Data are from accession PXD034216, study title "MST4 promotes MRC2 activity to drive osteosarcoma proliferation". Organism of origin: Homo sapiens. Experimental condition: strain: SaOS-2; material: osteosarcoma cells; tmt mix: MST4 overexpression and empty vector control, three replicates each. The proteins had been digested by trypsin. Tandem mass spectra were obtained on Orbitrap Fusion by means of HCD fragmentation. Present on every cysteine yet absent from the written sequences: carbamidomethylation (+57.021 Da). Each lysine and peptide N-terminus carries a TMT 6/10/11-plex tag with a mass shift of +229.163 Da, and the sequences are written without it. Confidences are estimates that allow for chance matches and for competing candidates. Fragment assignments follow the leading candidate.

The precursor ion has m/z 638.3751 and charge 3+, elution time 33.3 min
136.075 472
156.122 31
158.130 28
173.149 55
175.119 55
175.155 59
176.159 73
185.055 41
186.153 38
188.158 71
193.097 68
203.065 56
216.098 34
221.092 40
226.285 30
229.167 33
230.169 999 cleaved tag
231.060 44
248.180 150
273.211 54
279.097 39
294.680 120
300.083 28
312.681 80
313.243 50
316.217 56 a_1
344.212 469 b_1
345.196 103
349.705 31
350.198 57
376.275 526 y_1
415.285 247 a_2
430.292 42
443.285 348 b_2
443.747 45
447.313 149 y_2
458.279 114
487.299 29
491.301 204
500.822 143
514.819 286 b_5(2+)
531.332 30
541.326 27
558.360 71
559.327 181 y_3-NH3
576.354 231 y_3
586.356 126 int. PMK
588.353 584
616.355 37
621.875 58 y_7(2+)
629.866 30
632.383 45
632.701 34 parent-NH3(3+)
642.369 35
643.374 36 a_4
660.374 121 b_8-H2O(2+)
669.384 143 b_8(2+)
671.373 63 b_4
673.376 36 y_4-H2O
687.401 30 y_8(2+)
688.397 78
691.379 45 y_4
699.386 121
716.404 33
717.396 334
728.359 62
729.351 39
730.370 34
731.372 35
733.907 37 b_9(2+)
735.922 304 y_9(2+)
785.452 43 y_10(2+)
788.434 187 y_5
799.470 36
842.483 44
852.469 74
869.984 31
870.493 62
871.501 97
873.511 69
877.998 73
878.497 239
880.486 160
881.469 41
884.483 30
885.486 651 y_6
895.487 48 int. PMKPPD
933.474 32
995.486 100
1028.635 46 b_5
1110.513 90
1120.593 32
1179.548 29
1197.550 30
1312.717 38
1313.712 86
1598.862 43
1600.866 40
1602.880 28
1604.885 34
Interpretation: NVPMKPPDEAK (confident)
Mods: only the fixed ones; Molecular formula: C77[13C]12H148N17[15N]3O23S; Theoretical neutral mass: 1912.1061 Da; Explained intensity: 49%; Stretches of unproven order: none